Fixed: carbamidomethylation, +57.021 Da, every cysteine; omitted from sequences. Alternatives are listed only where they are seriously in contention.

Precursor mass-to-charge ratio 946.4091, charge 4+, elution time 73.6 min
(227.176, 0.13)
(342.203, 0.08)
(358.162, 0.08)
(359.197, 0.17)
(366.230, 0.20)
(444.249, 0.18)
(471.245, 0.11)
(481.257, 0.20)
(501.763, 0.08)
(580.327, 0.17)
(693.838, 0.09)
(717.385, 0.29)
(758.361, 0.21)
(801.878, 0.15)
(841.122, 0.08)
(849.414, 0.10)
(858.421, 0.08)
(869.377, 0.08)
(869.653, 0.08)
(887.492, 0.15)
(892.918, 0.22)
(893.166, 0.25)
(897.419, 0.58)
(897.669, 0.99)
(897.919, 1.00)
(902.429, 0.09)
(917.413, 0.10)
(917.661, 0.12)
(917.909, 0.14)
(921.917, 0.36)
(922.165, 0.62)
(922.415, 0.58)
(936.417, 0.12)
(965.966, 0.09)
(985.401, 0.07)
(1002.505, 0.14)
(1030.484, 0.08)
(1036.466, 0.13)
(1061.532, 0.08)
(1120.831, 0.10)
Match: ILDELDK[+4.0251]DDSTHESLSQES[+79.9663]ES[+79.9663]EEDGIHVDSQK[+4.0251]
Est. probability: 75%
Lower-ranked matches: ILDELDK[+4.0251]DDSTHESLS[+79.9663]QESES[+79.9663]EEDGIHVDSQK[+4.0251] - 10%; ILDELDK[+4.0251]DDSTHESLS[+79.9663]QES[+79.9663]ESEEDGIHVDSQK[+4.0251] - 10%
The doubt is over which residue is modified.
Protein: RNA polymerase II-associated protein 3 (RPAP3, Q9H6T3); Taxon: Homo sapiens; Precursor neutral mass: 3781.607 Da
Fragment annotation (first sequence):
(227.176, 0.13) = b2
(342.203, 0.08) = b3
(358.162, 0.08) = internal LDE
(359.197, 0.17) = y6++
(366.230, 0.20) = y3
(444.249, 0.18) = y8++
(471.245, 0.11) = b4
(481.257, 0.20) = y4
(501.763, 0.08) = y9++
(580.327, 0.17) = y5
(693.838, 0.09) = b12++
(717.385, 0.29) = y6
(758.361, 0.21) = b13++
(801.878, 0.15) = b14++
(841.122, 0.08) = ?
(849.414, 0.10) = b15-H2O++
(858.421, 0.08) = b15++
(869.377, 0.08) = ?
(869.653, 0.08) = ?
(887.492, 0.15) = y8
(892.918, 0.22) = ?
(893.166, 0.25) = ?
(897.419, 0.58) = ?
(897.669, 0.99) = ?
(897.919, 1.00) = ?
(902.429, 0.09) = ?
(917.413, 0.10) = ?
(917.661, 0.12) = ?
(917.909, 0.14) = ?
(921.917, 0.36) = precursor-H3PO4++++
(922.165, 0.62) = precursor-H3PO4++++ isotope
(922.415, 0.58) = precursor-H3PO4++++ 2nd isotope
(936.417, 0.12) = ?
(965.966, 0.09) = b17++
(985.401, 0.07) = y17-H3PO4++
(1002.505, 0.14) = ?
(1030.484, 0.08) = b18++
(1036.466, 0.13) = ?
(1061.532, 0.08) = b9
(1120.831, 0.10) = ?

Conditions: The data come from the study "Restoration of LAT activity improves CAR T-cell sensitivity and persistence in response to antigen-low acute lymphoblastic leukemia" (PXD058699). Species: Homo sapiens. Conditions of this sample: strain: Jurkat (CD22BBz CAR clone) co-incubated with NALM6; material: cells; time: 15 min co-incubation; extract: phosphopeptides (TiO2 and Fe-NTA enrichment); fraction: high pH fraction 11. Digestion: trypsin. The peptide ions were fragmented by HCD; the mass spectrometer was Q Exactive HF-X.